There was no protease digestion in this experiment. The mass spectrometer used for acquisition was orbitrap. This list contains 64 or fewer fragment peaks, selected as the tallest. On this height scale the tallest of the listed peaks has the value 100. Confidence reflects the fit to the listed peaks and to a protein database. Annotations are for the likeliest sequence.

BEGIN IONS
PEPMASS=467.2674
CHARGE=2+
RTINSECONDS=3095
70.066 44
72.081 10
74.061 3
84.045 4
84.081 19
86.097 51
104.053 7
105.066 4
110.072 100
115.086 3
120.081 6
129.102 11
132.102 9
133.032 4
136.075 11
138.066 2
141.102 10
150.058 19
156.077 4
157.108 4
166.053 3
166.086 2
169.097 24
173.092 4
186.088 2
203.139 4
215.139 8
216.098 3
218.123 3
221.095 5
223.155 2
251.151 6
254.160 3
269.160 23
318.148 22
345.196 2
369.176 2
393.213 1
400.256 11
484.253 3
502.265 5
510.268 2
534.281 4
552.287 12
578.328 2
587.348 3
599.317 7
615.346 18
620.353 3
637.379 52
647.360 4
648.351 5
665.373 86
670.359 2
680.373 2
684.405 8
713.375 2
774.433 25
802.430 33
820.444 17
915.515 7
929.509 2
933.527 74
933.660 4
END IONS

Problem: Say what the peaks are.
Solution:
m/z 132.102: y1 +L
m/z 269.160: y2 +H
m/z 680.373: y7
m/z 254.160: b2 +RP
m/z 552.287: b6
m/z 665.373: b7 +L
m/z 802.430: b8 +H
m/z 251.151: y2-H2O
m/z 534.281: b6-H2O
m/z 647.360: b7-H2O
m/z 648.351: b7-NH3
m/z 637.379: a7
m/z 774.433: a8
m/z 933.527: parent
m/z 70.066: imm(P)
m/z 86.097: imm(L/I)
m/z 110.072: imm(H)

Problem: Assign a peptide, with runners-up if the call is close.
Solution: RPGPGSLHL (98%)

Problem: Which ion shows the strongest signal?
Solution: What appears at m/z 110.072 is imm(H), namely the immonium ion of histidine.